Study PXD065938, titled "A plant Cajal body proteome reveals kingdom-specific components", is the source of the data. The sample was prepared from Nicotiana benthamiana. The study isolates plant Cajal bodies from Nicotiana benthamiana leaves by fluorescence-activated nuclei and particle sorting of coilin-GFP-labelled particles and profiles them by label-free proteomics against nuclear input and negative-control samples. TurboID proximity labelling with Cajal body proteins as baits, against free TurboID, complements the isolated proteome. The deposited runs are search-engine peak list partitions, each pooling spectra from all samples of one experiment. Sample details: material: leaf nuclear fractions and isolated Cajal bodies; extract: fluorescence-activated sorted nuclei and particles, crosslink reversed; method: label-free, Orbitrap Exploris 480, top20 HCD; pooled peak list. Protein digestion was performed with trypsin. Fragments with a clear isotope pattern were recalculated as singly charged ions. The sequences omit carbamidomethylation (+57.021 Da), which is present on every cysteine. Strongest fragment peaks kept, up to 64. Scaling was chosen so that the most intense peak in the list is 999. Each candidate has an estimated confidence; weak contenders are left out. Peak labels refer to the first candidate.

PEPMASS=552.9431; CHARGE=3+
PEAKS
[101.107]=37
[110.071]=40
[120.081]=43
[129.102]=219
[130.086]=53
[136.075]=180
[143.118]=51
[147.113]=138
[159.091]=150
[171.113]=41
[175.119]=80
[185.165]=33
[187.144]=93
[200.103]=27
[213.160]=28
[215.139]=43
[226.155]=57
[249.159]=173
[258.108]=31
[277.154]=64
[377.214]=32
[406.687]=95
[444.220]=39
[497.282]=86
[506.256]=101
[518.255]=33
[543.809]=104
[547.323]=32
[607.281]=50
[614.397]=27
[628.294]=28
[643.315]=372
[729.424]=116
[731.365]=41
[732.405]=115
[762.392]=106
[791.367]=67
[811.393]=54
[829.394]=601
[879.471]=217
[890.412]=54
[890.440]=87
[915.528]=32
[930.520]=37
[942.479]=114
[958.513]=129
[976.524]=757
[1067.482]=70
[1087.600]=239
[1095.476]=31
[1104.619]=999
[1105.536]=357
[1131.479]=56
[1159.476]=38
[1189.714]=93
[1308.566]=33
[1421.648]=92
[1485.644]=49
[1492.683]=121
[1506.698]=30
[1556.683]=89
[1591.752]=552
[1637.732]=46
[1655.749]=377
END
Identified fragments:
m/z 175.119: y1
m/z 518.255: y4
m/z 731.365: y6
m/z 200.103: b2
m/z 643.315: y12-H2O^2
Assignment: AQPGVTASDVNVDEVR
Confidence: 0.90
Mods: none | Formula: C68H113N21O27 | Calculated monoisotopic mass: 1655.8115 Da | Precursor error: -2.4 ppm | Bonds covered: 4 of 15 | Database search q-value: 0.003 | Order taken from the database: A1-Q2, P3-V10, N11-V12, D13-V15